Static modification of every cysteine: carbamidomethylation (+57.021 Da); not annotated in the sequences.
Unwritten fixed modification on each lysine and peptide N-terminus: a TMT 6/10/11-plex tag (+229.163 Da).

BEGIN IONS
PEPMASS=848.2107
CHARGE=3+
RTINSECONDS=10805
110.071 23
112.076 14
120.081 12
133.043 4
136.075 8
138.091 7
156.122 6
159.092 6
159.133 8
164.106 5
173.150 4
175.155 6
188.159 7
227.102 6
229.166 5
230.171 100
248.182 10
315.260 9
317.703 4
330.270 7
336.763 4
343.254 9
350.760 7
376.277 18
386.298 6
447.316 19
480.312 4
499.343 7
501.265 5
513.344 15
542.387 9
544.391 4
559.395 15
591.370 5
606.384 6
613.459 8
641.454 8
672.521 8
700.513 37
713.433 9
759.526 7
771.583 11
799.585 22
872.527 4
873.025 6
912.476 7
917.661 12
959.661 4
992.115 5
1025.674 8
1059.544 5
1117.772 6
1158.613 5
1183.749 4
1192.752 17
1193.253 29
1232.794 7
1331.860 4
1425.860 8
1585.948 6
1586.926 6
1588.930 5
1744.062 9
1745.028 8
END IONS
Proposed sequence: LKVPEWVDTVKLAK (99%)
PTMs: only the fixed ones
Elemental formula: C109[13C]16H208N22[15N]4O28
Theoretical neutral mass: 2541.6070 Da
Precursor error: +1.3 ppm
Intensity explained: 57%
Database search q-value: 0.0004
Measured neutral mass: 2541.610 Da
Marked peaks: 376.277 (y1), 447.316 (y2), 917.661 (y4), 1117.772 (y6), 559.395 (y6++), 1232.794 (y7), 1331.860 (y8), 1744.062 (y11), 872.527 (y11++), 343.254 (b1), 700.513 (b2), 350.760 (b2++), 799.585 (b3), 1025.674 (b5), 513.344 (b5++), 606.384 (b6++), 1425.860 (b8), 713.433 (b8++), 992.115 (b11++), 542.387 (y3-H2O), 315.260 (a1), 672.521 (a2), 771.583 (a3), 641.454 (int. VKLA), 159.092 (W immonium), 230.171 (intact tag), 873.025 (y11++ M+1)

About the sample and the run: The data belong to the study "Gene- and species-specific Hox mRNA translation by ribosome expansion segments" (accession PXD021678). The specimen is from Mus musculus. The sample: strain: C3H/10T1/2; material: cell lysate; extract: 4xS1m aptamer RNA pulldown, RNase A eluate. The digestion used trypsin. How were the spectra acquired? On LTQ Orbitrap Elite, using HCD.